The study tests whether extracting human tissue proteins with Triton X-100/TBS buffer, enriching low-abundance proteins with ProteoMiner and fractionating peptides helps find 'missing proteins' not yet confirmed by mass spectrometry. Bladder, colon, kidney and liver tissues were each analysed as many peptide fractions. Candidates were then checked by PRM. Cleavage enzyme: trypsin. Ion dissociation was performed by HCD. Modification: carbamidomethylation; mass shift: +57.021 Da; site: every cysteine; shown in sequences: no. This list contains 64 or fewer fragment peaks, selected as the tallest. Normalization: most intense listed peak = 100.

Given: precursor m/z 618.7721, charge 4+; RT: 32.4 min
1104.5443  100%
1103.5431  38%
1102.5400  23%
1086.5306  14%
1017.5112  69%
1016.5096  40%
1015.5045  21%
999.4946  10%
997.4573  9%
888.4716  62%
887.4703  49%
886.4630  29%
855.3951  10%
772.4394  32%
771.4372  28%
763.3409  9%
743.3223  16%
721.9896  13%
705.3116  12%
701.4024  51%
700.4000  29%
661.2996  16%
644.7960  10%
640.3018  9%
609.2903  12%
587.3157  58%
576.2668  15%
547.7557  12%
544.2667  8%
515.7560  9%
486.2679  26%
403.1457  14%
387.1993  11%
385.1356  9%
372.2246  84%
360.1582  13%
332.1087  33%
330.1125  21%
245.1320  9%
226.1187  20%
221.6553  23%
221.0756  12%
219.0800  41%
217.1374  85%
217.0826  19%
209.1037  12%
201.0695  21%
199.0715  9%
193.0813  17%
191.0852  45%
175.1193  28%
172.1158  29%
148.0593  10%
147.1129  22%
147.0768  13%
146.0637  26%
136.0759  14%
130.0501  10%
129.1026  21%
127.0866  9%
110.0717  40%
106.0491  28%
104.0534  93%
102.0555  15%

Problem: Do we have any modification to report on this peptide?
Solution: Affirmative: oxidation on M17.

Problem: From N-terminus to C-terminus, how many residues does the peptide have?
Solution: It has 21 residues.

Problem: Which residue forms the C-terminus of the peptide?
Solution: The residue is arginine (R).

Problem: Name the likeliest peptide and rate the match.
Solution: MIDMHAHYNAHGPPHTM(ox)QPDR
Confidence in the match: 99%

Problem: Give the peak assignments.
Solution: [(104.0534, "immonium M"), (217.1374, "a_2"), (110.0717, "immonium H"), (175.1193, "y_1"), (661.2996, "y_17^3+"), (743.3223, "y_19^3+"), (576.2668, "y_10^2+"), (136.0759, "immonium Y"), (360.1582, "b_3"), (547.7557, "y_9^2+"), (387.1993, "y_3"), (644.7960, "y_11^2+"), (997.4573, "y_8"), (245.1320, "b_2"), (763.3409, "y_6"), (515.7560, "y_9-CH4SO^2+"), (544.2667, "y_10-CH4SO^2+")]
Looks chimeric with: MSEDALTNPQK, 2+, precursor 617.29. Ions: y_1 147.1129, b_2 219.0800, y_3 372.2246, y_4 486.2679, y_5 587.3157, y_6 700.4000, y_7 771.4372, y_8 886.4630, y_9 1015.5045, y_10 1102.5400